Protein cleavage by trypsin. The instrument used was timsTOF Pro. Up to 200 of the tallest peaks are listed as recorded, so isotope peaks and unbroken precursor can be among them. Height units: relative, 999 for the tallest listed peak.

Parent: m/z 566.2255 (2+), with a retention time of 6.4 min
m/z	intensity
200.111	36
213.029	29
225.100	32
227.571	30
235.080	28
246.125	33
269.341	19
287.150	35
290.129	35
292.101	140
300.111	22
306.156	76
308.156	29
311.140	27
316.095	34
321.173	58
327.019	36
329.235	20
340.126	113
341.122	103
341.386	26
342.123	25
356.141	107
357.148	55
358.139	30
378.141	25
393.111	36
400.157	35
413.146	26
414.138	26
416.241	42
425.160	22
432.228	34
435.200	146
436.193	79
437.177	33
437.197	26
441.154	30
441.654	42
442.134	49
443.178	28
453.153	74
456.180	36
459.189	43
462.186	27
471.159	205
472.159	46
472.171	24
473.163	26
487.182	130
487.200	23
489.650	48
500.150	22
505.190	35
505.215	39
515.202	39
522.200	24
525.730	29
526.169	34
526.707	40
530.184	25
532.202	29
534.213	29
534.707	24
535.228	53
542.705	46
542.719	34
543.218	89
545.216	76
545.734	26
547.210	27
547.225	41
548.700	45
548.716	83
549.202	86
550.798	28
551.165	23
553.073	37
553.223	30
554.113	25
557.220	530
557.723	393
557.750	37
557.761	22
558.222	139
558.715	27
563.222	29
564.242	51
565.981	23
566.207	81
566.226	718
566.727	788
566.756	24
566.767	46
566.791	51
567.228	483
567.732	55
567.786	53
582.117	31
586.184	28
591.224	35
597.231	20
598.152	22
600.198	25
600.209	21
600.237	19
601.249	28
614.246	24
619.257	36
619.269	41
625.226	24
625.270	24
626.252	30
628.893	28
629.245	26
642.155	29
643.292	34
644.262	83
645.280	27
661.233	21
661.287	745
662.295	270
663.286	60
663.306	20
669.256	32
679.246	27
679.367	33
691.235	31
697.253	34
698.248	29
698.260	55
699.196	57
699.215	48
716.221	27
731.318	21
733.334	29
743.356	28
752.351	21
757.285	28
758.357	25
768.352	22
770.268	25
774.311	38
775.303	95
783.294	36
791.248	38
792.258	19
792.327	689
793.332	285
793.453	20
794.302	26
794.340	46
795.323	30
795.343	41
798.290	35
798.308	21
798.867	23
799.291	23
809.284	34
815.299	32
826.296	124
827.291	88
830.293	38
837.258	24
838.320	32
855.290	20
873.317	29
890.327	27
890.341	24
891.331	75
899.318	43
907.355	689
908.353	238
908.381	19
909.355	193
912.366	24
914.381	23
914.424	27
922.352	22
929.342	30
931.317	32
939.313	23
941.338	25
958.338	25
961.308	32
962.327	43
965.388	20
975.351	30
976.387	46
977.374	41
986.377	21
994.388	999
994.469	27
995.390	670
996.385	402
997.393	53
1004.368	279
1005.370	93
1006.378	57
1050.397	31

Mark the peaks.
b2 (225.100) | y2 (306.156) | b3 (340.126) | int(PEE) (356.141) | int(PEE) iso1 (357.148) | int(MPE) (358.139) | y3 (435.200) | b4-H2O (453.153) | b4 (471.159) | b4 iso1 (472.159) | int(DMPE) (473.163) | int(MPEE) (487.182) | y4-NH3 (547.225) | prec-H2O^2 (557.220) | prec-H2O^2 iso1 (557.723) | prec-H2O^2 iso2 (558.222) | y4 (564.242) | prec^2 (566.226) | prec^2 iso1 (566.727) | y5-H2O (643.292) | y5-NH3 (644.262) | y5 (661.287) | y5 iso1 (662.295) | a6 (669.256) | b6-H2O (679.246) | b6 (697.253) | y6-H2O (774.311) | y6-NH3 (775.303) | y6 (792.327) | y6 iso1 (793.332) | y6 iso2 (794.340) | y6 iso3 (795.343) | b7 (826.296) | y7-NH3 (890.327) | y7 (907.355) | y7 iso1 (908.353) | y7 iso2 (909.355) | b8-H2O (939.313) | y8-H2O (976.387) | y8-NH3 (977.374) | y8 (994.388) | y8 iso1 (995.390) | y8 iso2 (996.385) | y8 iso3 (997.393)

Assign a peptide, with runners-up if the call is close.
HSDMPEEMR (confident, 99%)

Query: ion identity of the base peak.
The peak at m/z 994.388 is assigned to y8, which represents the last 8 residues (SDMPEEMR), charge 1+.

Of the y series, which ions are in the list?
y2, y3, y4, y5, y6, y7 and y8.

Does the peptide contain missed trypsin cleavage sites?
None were missed.